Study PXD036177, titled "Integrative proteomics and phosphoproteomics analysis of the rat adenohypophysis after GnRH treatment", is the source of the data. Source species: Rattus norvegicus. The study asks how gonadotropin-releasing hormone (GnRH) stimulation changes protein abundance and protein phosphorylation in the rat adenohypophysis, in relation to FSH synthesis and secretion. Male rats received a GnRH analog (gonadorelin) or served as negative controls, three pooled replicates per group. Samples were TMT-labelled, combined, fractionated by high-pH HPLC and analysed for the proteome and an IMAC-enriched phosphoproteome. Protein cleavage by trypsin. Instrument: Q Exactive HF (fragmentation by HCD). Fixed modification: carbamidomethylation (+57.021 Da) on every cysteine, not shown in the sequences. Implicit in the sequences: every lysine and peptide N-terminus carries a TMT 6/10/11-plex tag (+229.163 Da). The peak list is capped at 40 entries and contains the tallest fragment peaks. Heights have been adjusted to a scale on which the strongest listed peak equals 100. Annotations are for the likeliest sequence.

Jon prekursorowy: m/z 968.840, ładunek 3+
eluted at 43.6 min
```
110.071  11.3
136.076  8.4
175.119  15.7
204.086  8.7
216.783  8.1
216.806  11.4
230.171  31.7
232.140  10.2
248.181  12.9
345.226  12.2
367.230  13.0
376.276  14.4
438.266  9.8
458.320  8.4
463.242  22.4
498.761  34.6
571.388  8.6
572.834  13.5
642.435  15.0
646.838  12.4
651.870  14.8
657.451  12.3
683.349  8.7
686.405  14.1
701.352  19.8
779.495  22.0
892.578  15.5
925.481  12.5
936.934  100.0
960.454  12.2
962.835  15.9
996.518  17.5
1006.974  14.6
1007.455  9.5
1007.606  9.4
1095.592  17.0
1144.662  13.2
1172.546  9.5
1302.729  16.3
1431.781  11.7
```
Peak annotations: 498.76 -> b7²⁺, 230.17 -> tag ion, 463.24 -> b6²⁺, 779.50 -> y7, 996.52 -> b7, 1095.59 -> b8, 1302.73 -> y12, 962.84 -> p-H2O³⁺, 175.12 -> y1, 892.58 -> y8, 642.44 -> y6, 651.87 -> y12²⁺, 1006.97 -> b16²⁺, 572.83 -> y10²⁺, 1144.66 -> y10, 367.23 -> b1, 925.48 -> b6, 646.84 -> b10-H2O²⁺, 345.23 -> y3, 1431.78 -> y13, 110.07 -> Imm-H, 232.14 -> y2, 438.27 -> b2, 1007.61 -> y9, 683.35 -> b4, 571.39 -> y5, 136.08 -> Imm-Y
Candidate peptides:
1) HAMNLEAVNTYEGTHDIHALILGR	firm
Calculated mass: 2903.4915 Da
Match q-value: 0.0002
From protein: Glutaryl-CoA dehydrogenase, mitochondrial (Gcdh, A6IY64)
Stretches of unproven order: M3-N4, L5-E6, N9-Y11, G13-T14